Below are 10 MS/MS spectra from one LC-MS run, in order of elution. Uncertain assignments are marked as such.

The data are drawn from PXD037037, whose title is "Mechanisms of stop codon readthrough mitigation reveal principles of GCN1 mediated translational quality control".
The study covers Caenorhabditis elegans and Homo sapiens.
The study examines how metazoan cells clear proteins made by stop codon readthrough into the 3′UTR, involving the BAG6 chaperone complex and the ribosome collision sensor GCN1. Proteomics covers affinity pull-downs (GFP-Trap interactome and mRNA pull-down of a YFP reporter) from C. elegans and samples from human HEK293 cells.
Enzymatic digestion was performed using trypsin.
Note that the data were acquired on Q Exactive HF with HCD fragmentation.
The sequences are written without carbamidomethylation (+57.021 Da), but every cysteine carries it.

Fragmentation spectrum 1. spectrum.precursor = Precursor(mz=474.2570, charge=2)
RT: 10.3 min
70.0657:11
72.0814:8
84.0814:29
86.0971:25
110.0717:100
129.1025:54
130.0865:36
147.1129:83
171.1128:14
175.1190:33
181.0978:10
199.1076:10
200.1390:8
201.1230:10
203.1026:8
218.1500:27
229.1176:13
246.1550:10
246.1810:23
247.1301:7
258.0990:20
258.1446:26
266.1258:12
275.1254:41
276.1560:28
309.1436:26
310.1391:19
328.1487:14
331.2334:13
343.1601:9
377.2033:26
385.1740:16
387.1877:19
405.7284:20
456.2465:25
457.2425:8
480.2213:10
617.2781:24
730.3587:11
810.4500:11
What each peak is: immonium H at 110.0717, y1 at 147.1129, y1-H2O at 129.1025, b2 at 275.1254, y1-NH3 at 130.0865, immonium K-NH3 at 84.0814, y2 at 218.1500, b5++ at 309.1436, QVDL internal at 456.2465, immonium L/I at 86.0971, b5 at 617.2781, y7++ at 405.7284, b3-H2O at 385.1740, DL internal at 229.1176, y3 at 331.2334, HQ internal at 266.1258, y7 at 810.4500, b6 at 730.3587, HQVD internal at 480.2213, y2-NH3 at 201.1230, QVD internal at 343.1601, y2-H2O at 200.1390, immonium V at 72.0814, a2 at 247.1301
Possible sequences:
1. HHQVDLAK [99%]
Cleavages seen: 5 of 7

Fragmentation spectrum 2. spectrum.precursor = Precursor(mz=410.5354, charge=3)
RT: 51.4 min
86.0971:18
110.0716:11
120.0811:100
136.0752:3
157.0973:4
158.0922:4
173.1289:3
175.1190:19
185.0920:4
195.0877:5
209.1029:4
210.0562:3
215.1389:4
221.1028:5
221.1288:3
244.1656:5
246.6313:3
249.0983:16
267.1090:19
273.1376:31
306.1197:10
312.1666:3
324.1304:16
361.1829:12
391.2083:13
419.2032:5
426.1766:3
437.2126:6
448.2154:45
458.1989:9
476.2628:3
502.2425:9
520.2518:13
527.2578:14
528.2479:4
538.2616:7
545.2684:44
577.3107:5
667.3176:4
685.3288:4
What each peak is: immonium F at 120.0811, y4 at 448.2154, y5 at 545.2684, y5++ at 273.1376, b2 at 267.1090, y1 at 175.1190, immonium L/I at 86.0971, b2-H2O at 249.0983, b3 at 324.1304, y5-H2O at 527.2578, b5-H2O at 520.2518, y3 at 361.1829, immonium H at 110.0716, b3-H2O at 306.1197, b5 at 538.2616, b4 at 437.2126, b4-H2O at 419.2032, HG internal at 195.0877, y1-NH3 at 158.0922, b6-H2O at 667.3176, PS internal at 185.0920, IT internal at 215.1389, b10++ at 528.2479, b6 at 685.3288, PS-CO internal at 157.0973
Possible sequences:
1. EHGITFPSGER [99%]
Cleavages seen: 8 of 10

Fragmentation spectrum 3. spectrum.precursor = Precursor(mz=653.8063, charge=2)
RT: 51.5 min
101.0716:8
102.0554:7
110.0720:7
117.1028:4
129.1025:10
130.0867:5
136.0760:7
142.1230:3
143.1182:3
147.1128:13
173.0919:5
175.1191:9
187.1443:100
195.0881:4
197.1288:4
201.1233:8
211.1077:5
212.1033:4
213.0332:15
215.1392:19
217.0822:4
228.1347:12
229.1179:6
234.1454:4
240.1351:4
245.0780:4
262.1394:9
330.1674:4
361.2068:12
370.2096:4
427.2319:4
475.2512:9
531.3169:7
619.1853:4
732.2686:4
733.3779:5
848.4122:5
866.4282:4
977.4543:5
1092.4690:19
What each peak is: a2 at 187.1443, y10 at 1092.4690, b2 at 215.1392, y1 at 147.1128, y3 at 361.2068, y1-H2O at 129.1025, y2 at 262.1394, ID-CO internal at 201.1233, y5 at 531.3169, immonium E at 102.0554, ID internal at 229.1179, y9 at 977.4543, y8 at 848.4122, y7 at 733.3779, y1-NH3 at 130.0867, DE-CO internal at 217.0822, b3 at 330.1674, b2-H2O at 197.1288, DE internal at 245.0780
Possible sequences:
1. TIDEDSDGIVDK [99%]
Cleavages seen: 8 of 11

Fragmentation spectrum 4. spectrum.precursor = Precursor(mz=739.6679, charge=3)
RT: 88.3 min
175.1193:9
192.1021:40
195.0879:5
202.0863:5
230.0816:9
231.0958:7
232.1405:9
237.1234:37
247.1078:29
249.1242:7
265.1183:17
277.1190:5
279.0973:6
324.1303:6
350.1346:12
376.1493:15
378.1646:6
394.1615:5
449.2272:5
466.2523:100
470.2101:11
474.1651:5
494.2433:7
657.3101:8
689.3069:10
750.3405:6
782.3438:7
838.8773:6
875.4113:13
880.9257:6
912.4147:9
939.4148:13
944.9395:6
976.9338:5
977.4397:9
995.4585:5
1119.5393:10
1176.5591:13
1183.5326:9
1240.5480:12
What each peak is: y4 at 466.2523, a2 at 237.1234, b2-H2O at 247.1078, b2 at 265.1183, b3-H2O at 376.1493, y8 at 939.4148, y8-CH4SO at 875.4113, y11-CH4SO at 1176.5591, y11 at 1240.5480, y8++ at 470.2101, y12++ at 689.3069, y10-CH4SO at 1119.5393, b8 at 977.4397, y2 at 232.1405, y1 at 175.1193, y16++ at 912.4147, y10 at 1183.5326, y12-CH4SO++ at 657.3101, y14++ at 782.3438, TE internal at 231.0958, EF-CO internal at 249.1242, y14-CH4SO++ at 750.3405, GEH internal at 324.1303, y15++ at 838.8773, y17-CH4SO++ at 944.9395, TEF internal at 378.1646, y4-NH3 at 449.2272, EF internal at 277.1190, PNM(ox)D internal at 474.1651, b3 at 394.1615, y17++ at 976.9338, HG internal at 195.0879
Possible sequences:
1. YTEFLGEHGPFPNM(ox)DPHGR [99%]
Cleavages seen: 11 of 18

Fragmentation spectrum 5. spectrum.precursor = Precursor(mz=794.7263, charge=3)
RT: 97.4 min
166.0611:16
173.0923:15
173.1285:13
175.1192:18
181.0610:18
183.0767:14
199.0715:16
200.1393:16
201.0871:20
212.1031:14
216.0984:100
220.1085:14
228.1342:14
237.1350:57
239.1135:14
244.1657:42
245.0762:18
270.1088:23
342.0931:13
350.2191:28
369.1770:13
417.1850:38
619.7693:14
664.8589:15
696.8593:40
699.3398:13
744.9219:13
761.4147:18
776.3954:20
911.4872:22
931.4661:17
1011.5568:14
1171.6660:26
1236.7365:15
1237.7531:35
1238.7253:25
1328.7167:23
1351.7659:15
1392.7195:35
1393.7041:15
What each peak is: b2 at 216.0984, y2 at 244.1657, y13++ at 696.8593, y13 at 1392.7195, y13-CH4SO at 1328.7167, y8 at 931.4661, b2-NH3 at 199.0715, y13-CH4SO++ at 664.8589, IGG internal at 228.1342, b4-NH3 at 369.1770
Possible sequences:
1. SQIGTENM(ox)IPIGGHPQMM(ox)IAPK [35%]
2. SQIGTENM(ox)IPIGGHPQM(ox)MIAPK [25%]
The peaks do not settle the modification site.

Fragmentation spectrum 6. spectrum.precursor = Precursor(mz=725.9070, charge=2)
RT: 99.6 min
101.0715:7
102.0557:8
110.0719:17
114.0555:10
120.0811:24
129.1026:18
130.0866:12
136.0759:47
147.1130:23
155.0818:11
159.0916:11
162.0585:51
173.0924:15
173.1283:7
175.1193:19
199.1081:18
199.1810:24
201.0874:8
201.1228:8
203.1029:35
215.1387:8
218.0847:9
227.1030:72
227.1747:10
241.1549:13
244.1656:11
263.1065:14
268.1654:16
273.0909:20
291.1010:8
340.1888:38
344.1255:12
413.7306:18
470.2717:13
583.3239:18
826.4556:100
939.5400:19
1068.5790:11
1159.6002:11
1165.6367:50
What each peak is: y8 at 826.4556, y11 at 1165.6367, LPE internal at 340.1888, y1 at 175.1193, y9 at 939.5400, y11++ at 583.3239, y8++ at 413.7306, b3-H2O at 268.1654, b2 at 173.0924, y9++ at 470.2717, b2-H2O at 155.0818, y10 at 1068.5790, immonium E at 102.0557, immonium Q at 101.0715
Possible sequences:
1. ATLPELPNQAAVAR [90%]
Cleavages seen: 6 of 13

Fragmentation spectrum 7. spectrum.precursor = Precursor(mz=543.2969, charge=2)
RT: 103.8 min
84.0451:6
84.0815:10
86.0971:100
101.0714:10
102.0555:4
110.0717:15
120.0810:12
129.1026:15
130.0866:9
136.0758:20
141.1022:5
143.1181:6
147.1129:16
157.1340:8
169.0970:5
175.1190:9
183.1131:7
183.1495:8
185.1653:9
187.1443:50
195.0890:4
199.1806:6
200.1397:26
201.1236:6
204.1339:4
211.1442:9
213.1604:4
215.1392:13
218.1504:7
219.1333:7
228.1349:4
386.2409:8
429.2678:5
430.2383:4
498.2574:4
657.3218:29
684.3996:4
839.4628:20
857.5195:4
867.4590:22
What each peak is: immonium L/I at 86.0971, b5 at 657.3218, b7 at 867.4590, a7 at 839.4628, y2 at 219.1333, immonium E-H2O at 84.0451, y2-H2O at 201.1236, y4 at 429.2678, immonium E at 102.0555
Possible sequences:
1. REEELPLLS [85%]
Cleavages seen: 2 of 8

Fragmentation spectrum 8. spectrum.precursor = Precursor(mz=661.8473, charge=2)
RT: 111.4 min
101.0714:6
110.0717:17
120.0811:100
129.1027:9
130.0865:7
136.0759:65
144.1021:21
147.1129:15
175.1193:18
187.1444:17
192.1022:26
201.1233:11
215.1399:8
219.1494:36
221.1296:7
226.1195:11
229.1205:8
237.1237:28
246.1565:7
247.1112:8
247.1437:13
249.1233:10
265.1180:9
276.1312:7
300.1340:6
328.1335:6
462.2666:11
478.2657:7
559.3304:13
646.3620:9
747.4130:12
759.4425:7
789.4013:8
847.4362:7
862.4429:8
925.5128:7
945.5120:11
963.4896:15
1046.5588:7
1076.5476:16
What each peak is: immonium F at 120.0811, y1 at 147.1129, y5 at 559.3304, y4 at 462.2666, y9 at 945.5120, y6 at 646.3620, y1-H2O at 129.1027, b3 at 276.1312, y10 at 1046.5588, y1-NH3 at 130.0865, y7 at 759.4425, a2 at 101.0714
Possible sequences:
1. GAFTGEISPAMIK at M+1 [90%]
Cleavages seen: 7 of 12

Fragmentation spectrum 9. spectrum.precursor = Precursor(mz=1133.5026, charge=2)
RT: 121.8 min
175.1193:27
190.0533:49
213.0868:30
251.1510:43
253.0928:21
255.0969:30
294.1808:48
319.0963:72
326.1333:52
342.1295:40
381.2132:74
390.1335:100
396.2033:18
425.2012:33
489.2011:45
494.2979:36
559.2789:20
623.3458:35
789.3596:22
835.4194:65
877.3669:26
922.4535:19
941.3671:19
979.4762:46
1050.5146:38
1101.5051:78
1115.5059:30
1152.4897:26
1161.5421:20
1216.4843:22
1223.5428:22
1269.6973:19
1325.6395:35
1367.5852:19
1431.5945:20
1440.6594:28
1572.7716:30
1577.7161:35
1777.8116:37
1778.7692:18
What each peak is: b3 at 390.1335, precursor-CH4SO++ at 1101.5051, y3 at 381.2132, b2 at 319.0963, y7 at 835.4194, b3-CH4SO at 326.1333, b1 at 190.0533, y2 at 294.1808, y9 at 979.4762, b4 at 489.2011, PDE internal at 342.1295, y10 at 1050.5146, y16 at 1777.8116, y4 at 494.2979, y14 at 1577.7161, y12 at 1325.6395, y5 at 623.3458, b4-CH4SO at 425.2012, b2-CH4SO at 255.0969, PD internal at 213.0868, y13 at 1440.6594, b8-CH4SO at 877.3669, b10-CH4SO at 1152.4897, b10 at 1216.4843, y14++ at 789.3596, HD internal at 253.0928, b13 at 1431.5945, y11-NH3 at 1161.5421, b13-CH4SO at 1367.5852, y8 at 922.4535, b8 at 941.3671
Possible sequences:
1. (ac)-M(ox)EAVAEHDFQAGSPDELSFK [99%]
Cleavages seen: 15 of 19

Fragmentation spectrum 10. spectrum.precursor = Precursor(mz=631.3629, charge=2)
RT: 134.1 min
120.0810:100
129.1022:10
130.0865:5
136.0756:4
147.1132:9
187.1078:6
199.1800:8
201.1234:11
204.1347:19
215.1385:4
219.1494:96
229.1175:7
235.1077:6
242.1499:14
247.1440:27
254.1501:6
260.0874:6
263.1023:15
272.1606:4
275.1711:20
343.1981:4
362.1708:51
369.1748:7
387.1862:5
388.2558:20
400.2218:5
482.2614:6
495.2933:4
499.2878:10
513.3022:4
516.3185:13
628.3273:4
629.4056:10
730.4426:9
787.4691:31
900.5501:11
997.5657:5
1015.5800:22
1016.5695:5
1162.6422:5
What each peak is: immonium F at 120.0810, a2 at 219.1494, b3 at 362.1708, y8 at 787.4691, b2 at 247.1440, y10 at 1015.5800, y4 at 388.2558, y3 at 275.1711, y2 at 204.1347, FD internal at 263.1023, IQ internal at 242.1499, y5 at 516.3185, DL-CO internal at 201.1234, y9 at 900.5501, y1-H2O at 129.1022, y6 at 629.4056, y5-NH3 at 499.2878, y1 at 147.1132, y7 at 730.4426, DL internal at 229.1175, y2-NH3 at 187.1078, FD-CO internal at 235.1077, LGT-H2O internal at 254.1501, y1-NH3 at 130.0865, DLGT internal at 387.1862, y11 at 1162.6422, GTIQ internal at 400.2218, y10-H2O at 997.5657, TIQ internal at 343.1981, TI internal at 215.1385, LGT internal at 272.1606
Possible sequences:
1. VFDLGTIQLAGK [99%]
Cleavages seen: 11 of 11